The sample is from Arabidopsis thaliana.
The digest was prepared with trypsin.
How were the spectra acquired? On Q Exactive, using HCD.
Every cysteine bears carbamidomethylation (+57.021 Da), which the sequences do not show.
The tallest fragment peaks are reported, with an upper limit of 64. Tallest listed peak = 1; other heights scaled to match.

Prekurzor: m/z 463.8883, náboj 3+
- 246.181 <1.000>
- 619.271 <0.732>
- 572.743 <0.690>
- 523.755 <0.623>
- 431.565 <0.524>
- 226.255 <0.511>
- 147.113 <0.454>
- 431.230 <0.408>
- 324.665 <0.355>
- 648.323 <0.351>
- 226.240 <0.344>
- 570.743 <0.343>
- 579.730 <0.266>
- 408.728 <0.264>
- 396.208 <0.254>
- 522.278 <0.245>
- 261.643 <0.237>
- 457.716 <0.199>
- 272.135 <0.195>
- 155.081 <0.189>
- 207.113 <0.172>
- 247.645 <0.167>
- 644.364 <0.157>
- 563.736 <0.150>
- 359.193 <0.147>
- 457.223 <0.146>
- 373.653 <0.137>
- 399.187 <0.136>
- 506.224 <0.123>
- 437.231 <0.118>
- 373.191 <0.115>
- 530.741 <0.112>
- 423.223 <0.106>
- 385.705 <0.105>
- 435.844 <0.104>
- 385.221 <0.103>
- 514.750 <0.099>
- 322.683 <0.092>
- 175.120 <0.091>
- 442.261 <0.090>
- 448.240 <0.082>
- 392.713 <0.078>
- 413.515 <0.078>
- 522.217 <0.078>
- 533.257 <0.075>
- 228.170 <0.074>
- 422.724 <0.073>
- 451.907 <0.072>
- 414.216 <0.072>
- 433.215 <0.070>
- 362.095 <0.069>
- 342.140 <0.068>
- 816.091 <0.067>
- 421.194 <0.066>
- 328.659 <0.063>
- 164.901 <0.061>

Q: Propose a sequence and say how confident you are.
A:
#1 RDLHGS(+79.97)PVSDVK - 0.99

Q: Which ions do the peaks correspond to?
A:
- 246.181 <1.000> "y2"
- 619.271 <0.732> "?"
- 572.743 <0.690> "b10²⁺"
- 523.755 <0.623> "b10-H3PO4²⁺"
- 431.565 <0.524> "precursor-H3PO4³⁺ isotope"
- 226.255 <0.511> "?"
- 147.113 <0.454> "y1"
- 431.230 <0.408> "precursor-H3PO4³⁺"
- 324.665 <0.355> "b6-H3PO4²⁺"
- 648.323 <0.351> "b6-H3PO4"
- 226.240 <0.344> "?"
- 570.743 <0.343> "?"
- 579.730 <0.266> "?"
- 408.728 <0.264> "?"
- 396.208 <0.254> "?"
- 522.278 <0.245> "b4"
- 261.643 <0.237> "b4²⁺"
- 457.716 <0.199> "?"
- 272.135 <0.195> "b2"
- 155.081 <0.189> "?"
- 207.113 <0.172> "?"
- 247.645 <0.167> "?"
- 644.364 <0.157> "y6"
- 563.736 <0.150> "b10-H2O²⁺"
- 359.193 <0.147> "?"
- 457.223 <0.146> "?"
- 373.653 <0.137> "b6²⁺"
- 399.187 <0.136> "internal PVSD"
- 506.224 <0.123> "b9-H2O²⁺"
- 437.231 <0.118> "?"
- 373.191 <0.115> "b7-H3PO4²⁺"
- 530.741 <0.112> "?"
- 423.223 <0.106> "?"
- 385.705 <0.105> "y8-H3PO4²⁺"
- 435.844 <0.104> "?"
- 385.221 <0.103> "b3"
- 514.750 <0.099> "?"
- 322.683 <0.092> "y6²⁺"
- 175.120 <0.091> "?"
- 442.261 <0.090> "?"
- 448.240 <0.082> "y4"
- 392.713 <0.078> "?"
- 413.515 <0.078> "?"
- 522.217 <0.078> "?"
- 533.257 <0.075> "?"
- 228.170 <0.074> "y2-H2O"
- 422.724 <0.073> "b8-H3PO4²⁺"
- 451.907 <0.072> "?"
- 414.216 <0.072> "?"
- 433.215 <0.070> "?"
- 362.095 <0.069> "?"
- 342.140 <0.068> "?"
- 816.091 <0.067> "?"
- 421.194 <0.066> "?"
- 328.659 <0.063> "?"
- 164.901 <0.061> "?"

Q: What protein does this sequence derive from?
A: At1g31870 (BUD13, Q9C6S8), residues 239 to 250 (not unique: other genes encoding it, 4).

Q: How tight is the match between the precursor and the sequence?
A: The calculated m/z comes out at 463.8889, for an error of -1.3 ppm.